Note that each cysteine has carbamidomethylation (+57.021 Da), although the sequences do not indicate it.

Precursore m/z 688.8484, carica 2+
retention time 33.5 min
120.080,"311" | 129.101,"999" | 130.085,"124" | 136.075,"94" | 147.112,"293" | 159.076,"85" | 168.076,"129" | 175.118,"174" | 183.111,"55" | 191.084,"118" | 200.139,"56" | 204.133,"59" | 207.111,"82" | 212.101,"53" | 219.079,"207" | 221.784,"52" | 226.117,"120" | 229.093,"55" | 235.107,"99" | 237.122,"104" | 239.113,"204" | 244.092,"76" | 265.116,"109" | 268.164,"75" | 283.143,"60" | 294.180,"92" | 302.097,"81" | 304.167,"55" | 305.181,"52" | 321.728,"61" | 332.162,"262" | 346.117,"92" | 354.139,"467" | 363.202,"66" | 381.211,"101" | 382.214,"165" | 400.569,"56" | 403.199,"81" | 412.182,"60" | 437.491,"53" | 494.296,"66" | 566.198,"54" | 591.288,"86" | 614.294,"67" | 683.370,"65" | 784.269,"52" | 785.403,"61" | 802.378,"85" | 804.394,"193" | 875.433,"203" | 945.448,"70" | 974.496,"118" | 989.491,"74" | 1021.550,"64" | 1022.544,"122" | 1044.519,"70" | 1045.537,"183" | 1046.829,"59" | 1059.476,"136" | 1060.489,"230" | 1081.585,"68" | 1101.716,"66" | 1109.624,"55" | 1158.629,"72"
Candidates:
- M(ox)AIAVAPVTNW(diox)R (confidence 0.85)
- something else (confidence 0.15)
Molecular formula: C60H97N17O18S; Calculated mass: 1375.6918 Da; Mass error: -6.9 ppm; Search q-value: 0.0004; Source protein: Peptidase family S9B, dipeptidylpeptidase IV domain protein (Fjoh_1419, A5FK22); Observed mass: 1375.682 Da
Ions assigned:
175.118 → y1
191.084 → a2
219.079 → b2
268.164 → b3-CH4SO
304.167 → a3
332.162 → b3
403.199 → b4
804.394 → y6
875.433 → y7
974.496 → y8
1045.537 → y9
1158.629 → y10

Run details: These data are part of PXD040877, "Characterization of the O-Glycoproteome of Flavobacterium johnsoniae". Taxon: Flavobacterium johnsoniae UW101. Experimental condition: strain: UW101; material: soluble fraction; extract: SDS-PAGE gel bands, trypsin digest. enzyme=trypsin. Instrument used: Orbitrap Fusion Lumos.